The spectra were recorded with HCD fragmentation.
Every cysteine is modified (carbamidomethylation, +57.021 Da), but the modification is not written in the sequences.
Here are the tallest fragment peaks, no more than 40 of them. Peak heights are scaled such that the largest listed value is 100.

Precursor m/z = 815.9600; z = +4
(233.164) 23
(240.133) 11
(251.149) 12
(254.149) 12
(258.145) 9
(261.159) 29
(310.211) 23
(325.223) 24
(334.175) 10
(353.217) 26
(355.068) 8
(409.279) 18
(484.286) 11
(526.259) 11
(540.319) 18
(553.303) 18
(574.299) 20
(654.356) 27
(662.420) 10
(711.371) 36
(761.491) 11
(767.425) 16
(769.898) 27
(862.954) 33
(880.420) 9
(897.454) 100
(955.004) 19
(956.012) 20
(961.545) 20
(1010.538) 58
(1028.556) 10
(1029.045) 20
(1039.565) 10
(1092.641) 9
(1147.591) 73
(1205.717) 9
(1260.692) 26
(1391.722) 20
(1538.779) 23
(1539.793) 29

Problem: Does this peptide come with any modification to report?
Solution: Nope.

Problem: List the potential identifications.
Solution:
1) VGPVPVLVMSLLFIASVFMLHIWGKYTRS, firm, 99%

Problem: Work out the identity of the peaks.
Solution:
mz,ion
233.164,int LF-CO
240.133,int ASV-H2O
251.149,int LH
254.149,b3
258.145,int ASV
261.159,int LF
310.211,int PVL
325.223,a4
334.175,int SVF
353.217,b4
409.279,int VPVL
526.259,y4
540.319,int PVLVM
574.299,y9++
654.356,y5
662.420,b7
711.371,y6
761.491,b8
769.898,y12++
862.954,y14++
880.420,y7-NH3
897.454,y7
955.004,y16++
961.545,b10-H2O
1010.538,y8
1028.556,y17++
1092.641,b11
1147.591,y9
1205.717,b12
1260.692,y10
1391.722,y11
1538.779,y12
1539.793,y12 iso1

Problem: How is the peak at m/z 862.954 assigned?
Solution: m/z 862.954 is assigned as y14++, that is, the last 14 residues (SVFMLHIWGKYTRS), charge 2+.

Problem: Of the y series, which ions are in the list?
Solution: y4, y5, y6, y7, y8, y9, y10, y11, y12, y14, y16 and y17.